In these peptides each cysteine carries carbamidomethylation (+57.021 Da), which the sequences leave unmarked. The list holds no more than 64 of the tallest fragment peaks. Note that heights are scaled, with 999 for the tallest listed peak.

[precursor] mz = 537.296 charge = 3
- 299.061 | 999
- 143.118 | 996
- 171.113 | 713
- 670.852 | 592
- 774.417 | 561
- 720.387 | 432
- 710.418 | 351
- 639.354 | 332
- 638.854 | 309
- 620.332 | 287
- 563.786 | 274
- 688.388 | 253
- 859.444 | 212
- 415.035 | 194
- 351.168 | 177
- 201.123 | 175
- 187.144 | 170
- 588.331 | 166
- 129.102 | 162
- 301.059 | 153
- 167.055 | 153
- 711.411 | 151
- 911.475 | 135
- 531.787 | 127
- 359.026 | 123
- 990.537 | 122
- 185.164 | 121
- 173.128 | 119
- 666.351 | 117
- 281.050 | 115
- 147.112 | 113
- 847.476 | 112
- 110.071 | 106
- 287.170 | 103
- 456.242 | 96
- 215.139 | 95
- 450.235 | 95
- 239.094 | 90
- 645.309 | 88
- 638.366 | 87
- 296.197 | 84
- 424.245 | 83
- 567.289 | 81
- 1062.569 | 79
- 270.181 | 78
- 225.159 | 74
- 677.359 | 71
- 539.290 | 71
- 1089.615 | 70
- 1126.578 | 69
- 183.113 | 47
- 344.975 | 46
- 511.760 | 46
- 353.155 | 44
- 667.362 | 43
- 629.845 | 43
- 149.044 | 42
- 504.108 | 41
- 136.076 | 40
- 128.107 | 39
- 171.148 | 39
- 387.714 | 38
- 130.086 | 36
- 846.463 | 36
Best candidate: AVVTLSQHPNIVGM[Oxidation]K
Confidence: 0.99
Chemical formula: C70H120N20O21S; Calculated mass: 1608.8658 Da
Ions assigned:
- H immonium, 110.07
- y1-H2O, 129.10
- y1-NH3, 130.09
- a2, 143.12
- y1, 147.11
- b2, 171.11
- VT-CO internal, 173.13
- VT-H2O internal, 183.11
- TL-CO internal, 187.14
- VT internal, 201.12
- TL internal, 215.14
- b3, 270.18
- y3-CH4SO, 287.17
- y3, 351.17
- SQH internal, 353.16
- y7++, 387.71
- y8-CH4SO++, 424.25
- y4, 450.24
- y8++, 456.24
- y9-NH3++, 511.76
- y10-CH4SO++, 531.79
- y10++, 563.79
- y11-CH4SO++, 588.33
- y11++, 620.33
- y12-CH4SO++, 638.85
- y12-CH4SO++ isotope, 639.35
- y12++, 670.85
- y6, 677.36
- y13-CH4SO++, 688.39
- y7-CH4SO, 710.42
- y13++, 720.39
- y7, 774.42
- y8-CH4SO, 847.48
- y8, 911.48
- y10-CH4SO, 1062.57

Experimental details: Sample: Homo sapiens. The peptide ions were fragmented by HCD.